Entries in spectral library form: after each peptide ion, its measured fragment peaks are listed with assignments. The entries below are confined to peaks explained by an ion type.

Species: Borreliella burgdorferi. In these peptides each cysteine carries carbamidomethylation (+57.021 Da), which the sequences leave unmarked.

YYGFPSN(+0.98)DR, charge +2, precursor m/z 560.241
88.039:40 "imm. D" / 120.081:156 "imm. F" / 136.076:999 "imm. Y" / 175.119:176 "y1"
290.147:717 "y2" / 295.133:74 "y5++" / 299.140:764 "a2" / 327.135:270 "b2"
384.156:328 "b3" / 387.164:37 "y3-H2O" / 405.174:140 "y3" / 492.207:53 "y4"
571.248:48 "y5-H2O" / 572.235:61 "y5-NH3" / 589.259:742 "y5" / 736.328:84 "y6"
793.349:875 "y7" / 956.413:162 "y8"
Posterior probability: 99%